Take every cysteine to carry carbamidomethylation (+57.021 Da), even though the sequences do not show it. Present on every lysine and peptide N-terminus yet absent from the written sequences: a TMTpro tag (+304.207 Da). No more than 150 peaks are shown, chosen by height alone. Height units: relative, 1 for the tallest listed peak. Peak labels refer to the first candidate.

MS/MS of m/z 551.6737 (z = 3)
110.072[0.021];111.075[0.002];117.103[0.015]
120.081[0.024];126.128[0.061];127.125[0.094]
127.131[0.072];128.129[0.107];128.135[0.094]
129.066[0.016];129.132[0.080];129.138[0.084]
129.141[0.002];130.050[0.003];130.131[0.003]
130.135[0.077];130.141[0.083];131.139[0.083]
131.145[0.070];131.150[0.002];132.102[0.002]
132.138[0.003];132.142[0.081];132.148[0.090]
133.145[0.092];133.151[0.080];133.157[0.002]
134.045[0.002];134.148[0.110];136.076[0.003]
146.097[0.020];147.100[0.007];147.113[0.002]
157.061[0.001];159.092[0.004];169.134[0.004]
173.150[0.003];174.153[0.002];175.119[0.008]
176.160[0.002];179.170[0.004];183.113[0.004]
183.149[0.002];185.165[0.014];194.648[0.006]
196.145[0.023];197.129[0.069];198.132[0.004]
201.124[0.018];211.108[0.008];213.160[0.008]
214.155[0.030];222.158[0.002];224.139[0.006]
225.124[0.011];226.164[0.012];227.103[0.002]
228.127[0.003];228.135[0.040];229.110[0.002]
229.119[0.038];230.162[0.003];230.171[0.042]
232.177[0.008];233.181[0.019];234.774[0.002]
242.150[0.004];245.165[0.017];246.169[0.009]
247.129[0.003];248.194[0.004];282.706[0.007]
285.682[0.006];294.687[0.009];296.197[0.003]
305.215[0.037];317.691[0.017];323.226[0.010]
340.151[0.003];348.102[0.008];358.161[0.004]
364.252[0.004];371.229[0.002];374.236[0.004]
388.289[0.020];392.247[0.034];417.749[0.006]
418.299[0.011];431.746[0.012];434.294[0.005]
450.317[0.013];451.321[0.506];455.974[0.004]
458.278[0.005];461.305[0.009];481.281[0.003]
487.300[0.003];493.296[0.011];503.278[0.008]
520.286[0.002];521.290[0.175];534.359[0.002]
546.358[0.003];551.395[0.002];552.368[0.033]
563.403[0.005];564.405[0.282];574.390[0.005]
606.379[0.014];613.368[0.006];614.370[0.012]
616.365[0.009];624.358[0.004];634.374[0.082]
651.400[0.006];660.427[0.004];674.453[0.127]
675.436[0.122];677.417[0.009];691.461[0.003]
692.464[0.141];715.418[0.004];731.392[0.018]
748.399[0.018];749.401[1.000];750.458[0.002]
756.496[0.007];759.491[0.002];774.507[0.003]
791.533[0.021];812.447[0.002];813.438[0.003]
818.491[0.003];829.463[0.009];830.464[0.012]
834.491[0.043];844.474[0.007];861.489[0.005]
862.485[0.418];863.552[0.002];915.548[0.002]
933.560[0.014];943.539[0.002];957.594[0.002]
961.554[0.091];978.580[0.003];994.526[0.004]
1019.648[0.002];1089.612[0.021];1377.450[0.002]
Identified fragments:
451.321: y1
226.164: y1^2+
564.405: y2
282.706: y2^2+
692.464: y3
791.533: y4
1019.648: y6
392.247: b1
521.290: b2
634.374: b3
749.401: b4
862.485: b5
961.554: b6
1089.612: b7
434.294: y1-17
674.453: y3-18
675.436: y3-17
774.507: y4-17
503.278: b2-18
616.365: b3-18
731.392: b4-18
844.474: b5-18
943.539: b6-18
364.252: a1
493.296: a2
606.379: a3
834.491: a5
933.560: a6
185.165: LV-28 internal
201.124: ID-28 internal
213.160: LV internal
214.155: QI-28 internal
228.135: VQ internal
229.119: ID internal
242.150: QI internal
340.151: EID-18 internal
358.161: EID internal
305.215: whole tag
126.128: reporter ion
127.125: reporter ion
127.131: reporter ion
128.129: reporter ion
128.135: reporter ion
129.132: reporter ion
129.138: reporter ion
129.141: reporter ion
130.131: reporter ion
130.135: reporter ion
130.141: reporter ion
131.139: reporter ion
131.145: reporter ion
131.150: reporter ion
132.138: reporter ion
132.142: reporter ion
132.148: reporter ion
133.145: reporter ion
133.151: reporter ion
133.157: reporter ion
134.148: reporter ion
What it could be:
1. SEIDLVQIK: 99%
Formula: C62[13C]14H131N13[15N]4O22
Calculated monoisotopic mass: 1652.0006 Da
Error: -0.8 ppm
Intensity explained: 87%
Bonds covered: 8 of 8
Source protein: Annexin (ANXA7, A0A9F2REH5)
Residues the ladder does not order: none

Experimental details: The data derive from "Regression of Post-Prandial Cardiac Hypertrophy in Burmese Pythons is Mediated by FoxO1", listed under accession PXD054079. Sampled organism(s): Python bivittatus. Conditions of this sample: material: heart ventricle tissue; mixed: pooled feeding timepoints (TMT multiplex). The peptides come from proteins digested with trypsin. The spectra were recorded on Q Exactive HF-X. The software merged each recognised isotope cluster into one peak at charge 1.